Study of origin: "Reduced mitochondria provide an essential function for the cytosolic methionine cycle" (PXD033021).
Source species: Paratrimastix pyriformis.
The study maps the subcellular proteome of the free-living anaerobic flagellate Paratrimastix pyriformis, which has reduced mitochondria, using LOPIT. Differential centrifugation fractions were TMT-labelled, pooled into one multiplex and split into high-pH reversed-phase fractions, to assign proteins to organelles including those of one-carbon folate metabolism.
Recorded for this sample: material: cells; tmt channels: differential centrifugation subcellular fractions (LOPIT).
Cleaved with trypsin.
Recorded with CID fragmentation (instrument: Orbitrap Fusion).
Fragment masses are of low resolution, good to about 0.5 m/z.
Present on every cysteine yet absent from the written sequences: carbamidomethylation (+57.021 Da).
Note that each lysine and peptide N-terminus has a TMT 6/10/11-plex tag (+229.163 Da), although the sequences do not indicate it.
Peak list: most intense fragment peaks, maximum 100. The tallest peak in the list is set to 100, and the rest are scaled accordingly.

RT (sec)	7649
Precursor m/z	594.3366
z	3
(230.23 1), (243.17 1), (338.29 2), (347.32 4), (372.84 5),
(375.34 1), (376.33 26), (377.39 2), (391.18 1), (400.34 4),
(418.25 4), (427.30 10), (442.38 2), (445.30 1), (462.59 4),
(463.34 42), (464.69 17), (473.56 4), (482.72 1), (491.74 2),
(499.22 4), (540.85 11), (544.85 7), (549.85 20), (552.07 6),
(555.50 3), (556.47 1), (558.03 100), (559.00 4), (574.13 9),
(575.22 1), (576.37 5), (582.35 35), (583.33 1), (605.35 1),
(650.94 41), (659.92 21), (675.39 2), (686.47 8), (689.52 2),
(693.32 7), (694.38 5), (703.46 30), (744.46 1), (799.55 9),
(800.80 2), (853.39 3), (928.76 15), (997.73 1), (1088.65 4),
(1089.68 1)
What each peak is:
376.33 y(1) +K
463.34 y(2) +S
693.32 y(4) +TE
347.32 y(4)^2
853.39 y(5) +C
427.30 y(5)^2
442.38 b(2) +IV
555.50 b(3) +L
686.47 b(4) +M
799.55 b(5) +L
400.34 b(5)^2
928.76 b(6) +E
464.69 b(6)^2
1088.65 b(7) +C
544.85 b(7)^2
659.92 b(9)^2 +TE
703.46 b(10)^2 +S
418.25 y(5)-18^2
650.94 b(9)-18^2
377.39 y(1) M+1
556.47 b(3) M+1
1089.68 b(7) M+1
Candidates, best first:
  IVLMLECTESK | 99%
Molecular formula: C72[13C]8H139N15[15N]2O23S2; Share of listed intensity explained: 53%; Bond coverage: 8 of 10; Measured neutral mass: 1779.988 Da